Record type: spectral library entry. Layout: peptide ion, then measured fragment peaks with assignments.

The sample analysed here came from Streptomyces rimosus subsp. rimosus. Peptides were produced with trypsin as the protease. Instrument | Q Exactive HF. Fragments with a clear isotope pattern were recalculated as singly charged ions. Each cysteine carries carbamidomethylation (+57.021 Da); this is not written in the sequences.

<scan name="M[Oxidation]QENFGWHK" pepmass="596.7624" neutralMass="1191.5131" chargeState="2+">
<mz>84.05 84.08 86.10 87.06 101.07 101.11 110.07 112.09 115.09 120.08 129.10 130.09 133.04 136.08 147.11 156.08 157.11 158.09 159.09 165.07 169.10 171.11 175.12 191.09 203.07 203.10 212.10 221.10 226.12 244.13 249.10 259.08 266.13 266.16 267.11 272.17 276.10 284.17 288.20 315.17 341.15 359.16 403.23 456.17 469.20 474.18 481.25 527.27 556.26 579.31 588.26 605.29 674.34 696.35 718.38 788.39 815.40 833.40 899.41 917.43 1028.45 1076.52 1128.59 1173.54</mz>
<relInt>16 46 27 5 15 5 100 7 5 13 85 14 5 8 17 9 5 8 5 35 9 5 63 9 6 6 16 6 15 8 6 6 5 15 6 16 11 27 5 5 7 7 22 8 10 22 15 7 5 8 5 34 10 64 47 11 8 65 9 19 7 11 41 11</relInt>
<ann>"imm(E-H2O)" "imm(K-NH3)" "" "imm(N)" "imm(Q)" "imm(K)" "imm(H)" "" "" "imm(F)" "y1-H2O" "y1-NH3" "" "" "y1" "" "" "" "imm(W)" "" "" "" "" "" "" "" "b2-CH4SO" "" "" "" "" "b2-NH3" "" "y2-H2O" "" "" "b2" "y2" "" "" "b3-CH4SO" "" "" "" "" "" "" "y4" "" "" "" "" "y5" "" "" "y6" "" "" "y7-H2O" "y7" "y8-NH3" "" "" ""</ann>
</scan>
Certainty: confident

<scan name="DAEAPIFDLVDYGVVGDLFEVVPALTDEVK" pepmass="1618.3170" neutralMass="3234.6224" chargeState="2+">
<mz>282.18 316.11 358.21 376.19 387.15 455.22 473.24 484.21 490.26 498.26 544.28 558.34 586.33 591.30 597.29 627.30 657.37 661.32 685.39 704.38 726.37 744.36 756.43 760.39 775.42 782.41 800.42 825.43 854.46 859.40 871.46 872.47 916.48 954.46 963.48 971.54 972.51 973.47 1020.51 1053.53 1070.61 1071.54 1119.58 1186.56 1194.57 1199.65 1293.64 1346.72 1349.63 1390.70 1459.81 1505.72 1574.83 1631.86 1730.92 1829.99 1887.02 1889.00 2050.09 2165.12 2167.10 2264.18 2492.25 2639.32</mz>
<relInt>2 4 3 2 5 2 22 4 5 4 4 2 9 10 3 6 3 3 7 6 9 5 2 4 2 2 12 3 5 3 3 100 2 3 3 18 8 3 3 2 5 7 3 2 2 8 2 8 2 2 7 2 4 24 14 4 15 2 4 12 3 6 2 2</relInt>
<ann>"int(API)" "b3" "int(PIF)" "int(IFD)" "b4" "" "int(PIFD)" "b5" "y4" "int(PALTD)" "" "" "int(PIFDL)" "y5" "b6" "int(PALTDE)" "" "" "int(PIFDLV)" "y6" "" "b7" "" "" "y7" "" "" "" "y8-H2O" "" "" "y8" "" "b9-H2O" "" "y9" "" "" "" "b10-H2O" "y10" "b10" "" "b11" "" "y11" "" "y12" "b12" "" "y13" "b14" "y14" "y15" "y16" "y17" "y18" "" "y19" "y20" "" "y21" "" ""</ann>
</scan>
Certainty: confident

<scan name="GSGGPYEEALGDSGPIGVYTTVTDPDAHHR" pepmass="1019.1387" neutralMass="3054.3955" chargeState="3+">
<mz>233.13 312.18 330.14 347.17 348.15 390.17 449.24 491.23 501.21 519.22 520.28 527.25 584.27 590.25 630.25 648.26 665.33 683.34 715.33 732.36 759.29 777.30 830.34 847.38 848.36 897.44 943.42 948.43 961.43 961.97 962.46 1001.52 1010.00 1029.49 1047.50 1091.45 1100.58 1140.07 1140.56 1148.55 1195.57 1249.60 1251.59 1260.58 1277.52 1294.70 1295.68 1394.66 1412.66 1487.67 1505.77 1511.72 1521.79 1534.78 1568.75 1570.76 1643.75 1779.88 1835.91 1903.93 2076.98 2208.07 2408.15 2537.20</mz>
<relInt>6 8 3 2 3 5 4 4 4 6 21 3 3 4 6 5 2 5 3 100 4 3 5 10 8 3 7 42 5 6 6 13 6 3 34 3 3 7 5 22 4 30 3 3 6 3 6 4 45 3 5 5 5 6 22 4 3 4 5 3 4 15 9 7</relInt>
<ann>"" "y2" "" "" "" "int(PYE)" "y3" "a6" "b6-H2O" "b6" "y4" "" "" "int(PYEEA)" "b7-H2O" "b7" "" "" "y6-NH3" "y6" "b8-H2O" "b8" "b9-H2O" "y7" "" "" "b10-H2O" "y8" "b10" "y18++" "" "" "" "y9-H2O" "y9" "" "" "y22++" "" "y10" "y23-H2O++" "y11" "" "y24-NH3++" "b14" "" "" "y12-H2O" "y12" "b16" "" "y13" "" "" "y14" "" "b18" "" "y17" "" "y20-H2O" "y21" "y23" "y24"</ann>
</scan>
Certainty: confident

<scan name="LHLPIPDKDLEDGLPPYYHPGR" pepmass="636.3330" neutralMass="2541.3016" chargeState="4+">
<mz>175.12 183.15 185.13 187.11 204.13 211.14 223.16 227.10 234.12 240.13 243.13 251.15 254.15 258.15 272.16 304.16 329.19 343.23 364.23 367.24 371.23 385.25 439.26 457.28 466.25 561.26 571.37 574.37 629.31 657.39 658.40 660.33 678.37 769.43 773.42 786.44 787.44 792.38 813.93 844.45 846.46 870.38 889.43 899.52 900.52 915.49 955.48 959.54 983.47 986.49 1013.61 1030.58 1080.52 1084.65 1101.62 1171.67 1172.66 1193.61 1287.68 1384.73 1485.78 1513.78 1697.90 1968.95</mz>
<relInt>7 10 6 5 9 5 7 8 8 23 6 48 4 18 11 6 13 11 31 4 10 8 6 61 7 33 5 5 11 11 13 25 5 5 15 16 36 10 4 16 4 7 51 12 40 10 6 8 14 100 13 12 4 9 10 8 8 7 83 10 4 84 6 7</relInt>
<ann>"y1" "" "" "" "" "" "a2" "" "" "" "" "b2" "" "" "" "" "y3" "" "b3" "" "" "" "" "" "y4" "" "" "b5" "y5" "" "" "" "" "" "" "" "" "y6" "" "" "" "" "y7" "" "" "" "" "" "" "y8" "" "" "" "" "" "" "" "" "" "" "" "" "" "y17"</ann>
</scan>
Certainty: confident

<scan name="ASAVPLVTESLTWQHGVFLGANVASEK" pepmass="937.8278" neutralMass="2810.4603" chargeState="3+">
<mz>211.14 212.10 230.11 279.13 301.19 308.20 310.21 329.18 336.16 363.19 411.26 421.28 434.23 533.30 536.32 540.31 647.34 718.37 722.41 775.40 823.46 835.43 841.47 846.95 867.45 888.48 981.51 1035.55 1080.55 1082.52 1134.62 1155.60 1169.51 1170.53 1191.63 1203.60 1234.13 1243.15 1268.59 1328.70 1349.68 1382.67 1392.66 1439.73 1448.78 1449.75 1456.76 1539.74 1591.81 1592.81 1595.83 1596.78 1642.84 1689.86 1708.90 1743.88 1855.96 1873.94 1944.00 2073.06 2174.09 2273.16 2465.29 2483.31</mz>
<relInt>20 49 24 10 21 4 10 8 3 9 3 4 9 3 4 4 4 4 4 14 5 4 3 3 3 5 5 14 4 4 4 3 5 6 28 7 4 15 12 21 3 4 3 6 3 4 3 4 5 7 3 5 10 100 4 10 6 14 11 9 31 25 7 50</relInt>
<ann>"int(PL)" "b3-H2O" "b3" "" "a4" "" "int(VPL)" "b4" "" "y3" "int(PLVT)" "" "y4" "y5" "" "" "y6" "y7" "" "y8" "" "" "" "" "" "y9" "" "y10" "" "" "y11" "" "" "" "y12" "" "" "" "" "y13" "" "" "" "y14-NH3" "" "" "y14" "" "" "" "" "" "y15" "" "" "y16" "" "" "y18" "y19" "y20" "y21" "y23-H2O" "y23"</ann>
</scan>
Certainty: confident

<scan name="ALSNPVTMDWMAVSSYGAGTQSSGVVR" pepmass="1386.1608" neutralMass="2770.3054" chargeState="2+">
<mz>197.13 274.19 280.17 298.18 311.17 368.19 386.20 398.20 429.22 430.28 466.23 481.24 483.26 499.25 517.31 537.31 544.25 565.30 582.33 604.34 648.34 658.29 665.37 666.35 683.38 730.32 732.40 779.38 796.40 814.41 833.45 861.36 890.47 929.44 932.40 961.51 1018.53 1031.48 1086.53 1097.51 1115.51 1181.60 1223.60 1246.57 1268.62 1317.61 1337.64 1355.66 1416.69 1454.73 1507.74 1525.76 1656.80 1824.86 1842.89 1947.00 1957.92 2088.97 2171.99 2190.00 2289.07 2386.14 2387.11 2752.34</mz>
<relInt>3 3 5 7 3 5 4 3 2 4 5 2 4 2 5 3 13 5 3 8 3 2 2 3 3 5 6 3 4 3 4 3 17 6 7 9 35 3 3 2 7 20 4 3 30 3 4 100 3 44 3 64 47 3 46 3 23 15 4 44 3 5 6 4</relInt>
<ann>"int(PV)" "y2" "int(PVT-H2O)" "int(PVT)" "int(NPV)" "b4-H2O" "b4" "int(SNPV)" "int(PVTM)" "y4" "b5-NH3" "" "b5" "" "y5" "" "int(PVTMD)" "b6-NH3" "b6" "y6" "" "" "b7-H2O" "b7-NH3" "b7" "int(PVTMDW)" "y7" "" "b8-H2O" "b8" "y8" "" "y9" "b9" "" "y10" "y11" "" "" "b10-H2O" "b10" "y12" "" "b11" "y13" "b12" "y14-H2O" "y14" "b13" "y15" "y16-H2O" "y16" "y17" "y18-H2O" "y18" "" "y19" "y20" "y21-H2O" "y21" "y22" "y23" "" ""</ann>
</scan>
Certainty: confident